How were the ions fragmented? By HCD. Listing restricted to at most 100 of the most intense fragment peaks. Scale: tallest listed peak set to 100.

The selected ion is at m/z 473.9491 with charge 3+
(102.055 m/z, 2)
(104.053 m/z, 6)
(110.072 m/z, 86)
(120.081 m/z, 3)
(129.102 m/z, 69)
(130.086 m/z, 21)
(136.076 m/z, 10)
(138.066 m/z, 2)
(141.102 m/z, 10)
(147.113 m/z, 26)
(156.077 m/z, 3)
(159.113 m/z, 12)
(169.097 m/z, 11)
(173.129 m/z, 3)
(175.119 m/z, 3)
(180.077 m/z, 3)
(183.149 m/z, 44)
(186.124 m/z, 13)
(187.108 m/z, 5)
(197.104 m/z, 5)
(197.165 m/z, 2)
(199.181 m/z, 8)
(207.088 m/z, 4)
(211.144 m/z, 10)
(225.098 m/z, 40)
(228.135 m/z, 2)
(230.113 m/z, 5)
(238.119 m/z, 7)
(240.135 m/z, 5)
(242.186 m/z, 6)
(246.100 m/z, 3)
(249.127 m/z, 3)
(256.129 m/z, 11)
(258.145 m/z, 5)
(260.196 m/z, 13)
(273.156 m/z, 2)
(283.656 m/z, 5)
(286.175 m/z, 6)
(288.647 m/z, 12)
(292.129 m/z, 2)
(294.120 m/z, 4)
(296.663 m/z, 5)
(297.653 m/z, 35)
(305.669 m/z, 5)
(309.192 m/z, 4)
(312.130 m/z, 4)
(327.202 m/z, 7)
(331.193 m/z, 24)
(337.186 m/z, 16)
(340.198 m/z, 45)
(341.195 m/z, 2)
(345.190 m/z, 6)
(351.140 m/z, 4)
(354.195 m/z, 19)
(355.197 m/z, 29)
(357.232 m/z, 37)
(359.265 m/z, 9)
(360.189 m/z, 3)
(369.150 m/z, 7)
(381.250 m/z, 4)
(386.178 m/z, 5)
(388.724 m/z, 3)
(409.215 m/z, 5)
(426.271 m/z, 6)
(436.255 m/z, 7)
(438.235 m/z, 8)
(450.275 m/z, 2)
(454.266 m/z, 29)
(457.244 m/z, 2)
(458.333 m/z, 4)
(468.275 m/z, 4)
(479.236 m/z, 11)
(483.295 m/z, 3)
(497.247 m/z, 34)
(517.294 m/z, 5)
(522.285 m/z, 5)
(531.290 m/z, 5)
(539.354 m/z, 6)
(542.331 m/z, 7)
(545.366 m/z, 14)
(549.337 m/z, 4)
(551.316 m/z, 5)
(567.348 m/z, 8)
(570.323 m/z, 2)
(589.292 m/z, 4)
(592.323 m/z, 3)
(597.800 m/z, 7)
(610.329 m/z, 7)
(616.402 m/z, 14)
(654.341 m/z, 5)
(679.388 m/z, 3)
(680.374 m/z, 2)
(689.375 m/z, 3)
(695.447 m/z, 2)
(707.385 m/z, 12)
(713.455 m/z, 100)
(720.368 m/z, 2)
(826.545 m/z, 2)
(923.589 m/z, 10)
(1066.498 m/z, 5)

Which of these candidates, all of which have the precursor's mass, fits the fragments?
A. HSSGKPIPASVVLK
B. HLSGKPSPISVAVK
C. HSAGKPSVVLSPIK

A

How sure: very strong, 99%
Identified fragments: 147.11 = y1+ +K; 260.20 = y2+ +L; 359.27 = y3+ +V; 458.33 = y4+ +V; 545.37 = y5+ +S; 616.40 = y6+ +A; 713.46 = y7+ +P; 357.23 = y7++; 826.55 = y8+ +I; 923.59 = y9+ +P; 225.10 = b2+ +HS; 312.13 = b3+ +S; 369.15 = b4+ +G; 497.25 = b5+ +K; 249.13 = b5++; 297.65 = b6++ +P; 707.39 = b7+ +I; 354.20 = b7++; 531.29 = b11++; 129.10 = y1-H2O+; 130.09 = y1-NH3+; 242.19 = y2-H2O+; 695.45 = y7-H2O+; 207.09 = b2-H2O+; 294.12 = b3-H2O+; 351.14 = b4-H2O+; 479.24 = b5-H2O+; 288.65 = b6-H2O++; 689.38 = b7-H2O+; 345.19 = b7-H2O++; 522.29 = b11-H2O++; 197.10 = a2+; 679.39 = a7+; 468.28 = p-NH3+++; 141.10 = internal PA-CO; 159.11 = internal SV-CO; 169.10 = internal PA; 183.15 = internal PI-CO; 186.12 = internal GK; 187.11 = internal SV; 211.14 = internal PI; 238.12 = internal PAS-H2O; 240.14 = internal ASV-H2O; 256.13 = internal PAS; 258.15 = internal ASV; 273.16 = internal SGK; 286.18 = internal SVV; 355.20 = internal PASV; 360.19 = internal SSGK; 454.27 = internal PASVV; 567.35 = internal PASVVL; 110.07 = H immonium